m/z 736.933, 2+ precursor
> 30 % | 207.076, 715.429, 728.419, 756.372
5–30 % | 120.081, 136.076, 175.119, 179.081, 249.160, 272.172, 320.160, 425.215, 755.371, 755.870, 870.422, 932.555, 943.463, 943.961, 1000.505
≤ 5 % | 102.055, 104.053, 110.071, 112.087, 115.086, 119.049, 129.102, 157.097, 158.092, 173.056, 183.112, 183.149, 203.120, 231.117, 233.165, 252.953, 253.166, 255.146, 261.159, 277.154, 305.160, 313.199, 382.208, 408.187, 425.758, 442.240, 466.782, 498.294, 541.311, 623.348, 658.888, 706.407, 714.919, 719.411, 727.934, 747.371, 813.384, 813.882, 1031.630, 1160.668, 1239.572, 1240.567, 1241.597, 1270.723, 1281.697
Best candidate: (carb)-LREVPVLSTLFR - 70%
Precursor neutral mass: 1471.851 Da
Ion assignments:
102.06: imm E
112.09: imm R-NH3
120.08: imm F
129.10: a_1
157.10: b_1
158.09: y_1-NH3
175.12: y_1
305.16: y_2-NH3
313.20: b_2
425.22: b_3-NH3
425.76: b_7^2
442.24: b_3
466.78: y_8^2
498.29: internal PVLST
541.31: b_4
623.35: y_5
658.89: y_11^2
727.93: prec-H2O^2
728.42: prec-NH3^2
932.56: y_8
1031.63: y_9
1160.67: y_10

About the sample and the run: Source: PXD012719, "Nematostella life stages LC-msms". The biological material was derived from Nematostella vectensis. enzyme=trypsin. Fragmentation was carried out by HCD, with Q Exactive as the instrument.